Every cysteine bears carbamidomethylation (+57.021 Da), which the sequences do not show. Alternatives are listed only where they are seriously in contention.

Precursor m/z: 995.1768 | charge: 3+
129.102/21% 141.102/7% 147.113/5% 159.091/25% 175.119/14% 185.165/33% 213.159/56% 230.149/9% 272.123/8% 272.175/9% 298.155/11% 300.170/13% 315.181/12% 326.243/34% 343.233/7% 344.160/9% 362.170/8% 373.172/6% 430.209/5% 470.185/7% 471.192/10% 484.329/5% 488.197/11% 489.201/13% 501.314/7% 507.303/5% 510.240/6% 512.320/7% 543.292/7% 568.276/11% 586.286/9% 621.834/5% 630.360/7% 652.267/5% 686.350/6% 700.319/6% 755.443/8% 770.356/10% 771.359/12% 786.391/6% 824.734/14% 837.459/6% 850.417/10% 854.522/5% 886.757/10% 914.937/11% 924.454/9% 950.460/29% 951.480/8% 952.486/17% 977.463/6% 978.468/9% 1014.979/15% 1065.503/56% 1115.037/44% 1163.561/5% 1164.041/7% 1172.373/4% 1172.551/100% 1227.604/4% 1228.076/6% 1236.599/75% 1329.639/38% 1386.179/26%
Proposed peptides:
  VILWKDVTEAEQAEEQARQEEQVVR [99%]
Modifications: none | Theoretical neutral mass: 2982.5047 Da | Share of listed intensity explained: 72% | Bonds covered: 16 of 24 | Source protein: Transducin beta-like protein 3 (TBL3, Q12788) | Protein positions: 629-653 | Precursor neutral mass: 2982.509 Da
What each peak is:
W immonium 159.091
y1 175.119
a2 185.165
b2 213.159
int(LW-CO) 272.175
int(LW) 300.170
int(WK) 315.181
b3 326.243
int(WKD) 430.209
a4 484.329
y4 501.314
b4 512.320
int(LWKD) 543.292
y10^2+ 621.834
y5 630.360
y11^2+ 686.350
b6 755.443
y13^2+ 786.391
y14^2+ 850.417
y22^3+ 886.757
y15^2+ 914.937
y23^3+ 924.454
y16^2+ 950.460
y17^2+ 1014.979
y18^2+ 1065.503
y19^2+ 1115.037
y20-NH3^2+ 1164.041
y20^2+ 1172.551
y21-H2O^2+ 1227.604
y21-NH3^2+ 1228.076
y21^2+ 1236.599
y22^2+ 1329.639
y23^2+ 1386.179

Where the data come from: Organism: Homo sapiens. Sample details: clinical group: histologically normal; time: fetal; material: heart; extract: basic reversed-phase peptide fractionation; method: basic reversed-phase fractionation, LTQ Orbitrap Elite; fraction: 04. The peptides result from digestion with trypsin. Fragmentation used: HCD.